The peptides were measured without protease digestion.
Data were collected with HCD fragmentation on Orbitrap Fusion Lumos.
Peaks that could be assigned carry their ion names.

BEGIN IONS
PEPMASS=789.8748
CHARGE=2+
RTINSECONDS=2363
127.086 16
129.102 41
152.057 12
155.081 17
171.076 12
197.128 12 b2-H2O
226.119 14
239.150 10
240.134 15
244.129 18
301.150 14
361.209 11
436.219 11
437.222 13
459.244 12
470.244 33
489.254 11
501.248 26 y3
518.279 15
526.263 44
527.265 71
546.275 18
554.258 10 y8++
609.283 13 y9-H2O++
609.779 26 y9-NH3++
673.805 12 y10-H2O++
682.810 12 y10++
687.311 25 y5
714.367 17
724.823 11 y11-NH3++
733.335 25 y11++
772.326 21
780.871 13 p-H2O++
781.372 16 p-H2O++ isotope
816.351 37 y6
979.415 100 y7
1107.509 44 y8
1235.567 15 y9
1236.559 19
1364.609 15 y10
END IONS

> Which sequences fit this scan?
ITEQKYEGEYRY
How sure: near certain, 99%
Alternatives: none in contention

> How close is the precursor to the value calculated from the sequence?
Calc. m/z 789.8754, error -0.7 ppm.

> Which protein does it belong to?
ATP-binding cassette sub-family D member 3 (ABCD3, P28288), residues 256 to 267.

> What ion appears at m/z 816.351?
m/z 816.351, ion y6, the last 6 residues (EGEYRY), charge 1+.